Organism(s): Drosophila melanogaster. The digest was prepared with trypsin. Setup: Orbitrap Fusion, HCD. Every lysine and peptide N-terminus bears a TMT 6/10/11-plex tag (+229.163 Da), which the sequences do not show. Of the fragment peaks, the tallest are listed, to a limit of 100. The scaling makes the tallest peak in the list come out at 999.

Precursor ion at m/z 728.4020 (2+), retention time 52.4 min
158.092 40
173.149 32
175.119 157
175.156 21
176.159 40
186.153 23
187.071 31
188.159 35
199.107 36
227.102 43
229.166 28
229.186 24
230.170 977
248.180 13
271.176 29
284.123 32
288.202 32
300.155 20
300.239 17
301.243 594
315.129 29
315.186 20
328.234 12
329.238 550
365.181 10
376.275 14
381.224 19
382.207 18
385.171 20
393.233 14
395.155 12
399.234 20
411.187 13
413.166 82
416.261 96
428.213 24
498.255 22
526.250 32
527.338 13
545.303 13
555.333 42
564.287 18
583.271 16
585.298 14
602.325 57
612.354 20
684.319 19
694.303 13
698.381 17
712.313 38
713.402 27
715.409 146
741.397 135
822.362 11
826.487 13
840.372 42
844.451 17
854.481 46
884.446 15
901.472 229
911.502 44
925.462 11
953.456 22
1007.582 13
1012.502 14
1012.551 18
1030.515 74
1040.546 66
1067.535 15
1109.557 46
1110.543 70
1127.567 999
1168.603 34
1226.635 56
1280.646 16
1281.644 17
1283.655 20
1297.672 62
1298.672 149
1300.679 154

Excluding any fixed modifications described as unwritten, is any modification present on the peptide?
None to report.

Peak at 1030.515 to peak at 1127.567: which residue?
The residue mass of proline (P) is 97.053, which matches the gap of 97.052.

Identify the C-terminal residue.
R = arginine.

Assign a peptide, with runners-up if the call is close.
VPEGELGEQLR, confident, 99%

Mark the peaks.
158.092 = y1-NH3; 175.119 = y1; 187.071 = int EG; 199.107 = int PE-CO; 227.102 = int PE; 230.170 = intact tag; 271.176 = y2-NH3; 284.123 = int PEG; 288.202 = y2; 300.155 = int GEL; 301.243 = a1; 315.129 = int GEQ; 329.238 = b1; 399.234 = y3-NH3; 413.166 = int PEGE; 416.261 = y3; 428.213 = int LGEQ; 526.250 = int PEGEL; 527.338 = a3; 545.303 = y4; 555.333 = b3; 564.287 = y10^2+; 583.271 = int PEGELG; 585.298 = y5-NH3; 602.325 = y5; 612.354 = b4; 698.381 = y6-NH3; 713.402 = a5; 715.409 = y6; 741.397 = b5; 826.487 = a6; 844.451 = y7; 854.481 = b6; 884.446 = y8-NH3; 901.472 = y8; 911.502 = b7; 1012.502 = y9-H2O; 1012.551 = a8; 1030.515 = y9; 1040.546 = b8; 1109.557 = y10-H2O; 1110.543 = y10-NH3; 1127.567 = y10; 1168.603 = b9

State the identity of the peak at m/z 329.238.
The peak at m/z 329.238 comes from b1, that is, the first residue (V), charge 1+.

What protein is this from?
Eukaryotic translation initiation factor 5A (eEF5, Q9GU68), residues 116 to 126.

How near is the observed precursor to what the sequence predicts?
Calculated m/z 728.4039 implies an error of -2.6 ppm.